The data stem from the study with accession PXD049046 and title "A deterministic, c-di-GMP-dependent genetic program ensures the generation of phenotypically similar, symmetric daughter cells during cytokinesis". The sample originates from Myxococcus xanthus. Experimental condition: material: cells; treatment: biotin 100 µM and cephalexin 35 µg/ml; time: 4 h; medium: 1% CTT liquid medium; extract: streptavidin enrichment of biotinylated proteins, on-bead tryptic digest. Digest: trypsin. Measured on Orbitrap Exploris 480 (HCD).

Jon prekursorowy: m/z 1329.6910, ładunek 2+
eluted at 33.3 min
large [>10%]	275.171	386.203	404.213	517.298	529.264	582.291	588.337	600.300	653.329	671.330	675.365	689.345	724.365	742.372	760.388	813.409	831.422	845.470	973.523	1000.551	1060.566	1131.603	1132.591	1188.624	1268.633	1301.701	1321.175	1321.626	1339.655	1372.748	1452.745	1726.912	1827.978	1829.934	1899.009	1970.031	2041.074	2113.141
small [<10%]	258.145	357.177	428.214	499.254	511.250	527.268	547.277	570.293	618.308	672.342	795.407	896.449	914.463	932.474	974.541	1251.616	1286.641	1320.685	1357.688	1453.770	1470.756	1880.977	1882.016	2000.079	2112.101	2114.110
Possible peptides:
1) TTATTAAAAATK(bio)ALGASQGLSALEQK | 0.90
PTMs: biotinylation on K12
Chemical formula: C112H192N32O40S
Backbone bonds with an ion: 18 of 25
Residues whose order the peaks leave open: T1-A6, G19-L20, Q25-K26
Peaks accounted for: 258.15 (y2-NH3) | 275.17 (y2) | 357.18 (b4-H2O) | 386.20 (y3-H2O) | 404.21 (y3) | 517.30 (y4) | 527.27 (ATK(bio) internal) | 529.26 (b6-H2O) | 547.28 (b6) | 588.34 (y5) | 600.30 (b7-H2O) | 618.31 (b7) | 671.33 (b8-H2O) | 675.37 (y6) | 689.35 (b8) | 742.37 (b9-H2O) | 760.39 (b9) | 813.41 (b10-H2O) | 831.42 (b10) | 845.47 (y8) | 914.46 (b11-H2O) | 932.47 (b11) | 973.52 (y9) | 1060.57 (y10) | 1131.60 (y11) | 1188.62 (y12) | 1268.63 (b12-H2O) | 1286.64 (b12) | 1301.70 (y13) | 1320.69 (p-H2O++) | 1321.18 (p-NH3++) | 1339.66 (b13-H2O) | 1357.69 (b13) | 1372.75 (y14) | 1452.75 (b14-H2O) | 1470.76 (b14) | 1726.91 (y15) | 1827.98 (y16) | 1880.98 (y17-H2O) | 1899.01 (y17) | 1970.03 (y18) | 2041.07 (y19) | 2112.10 (y20)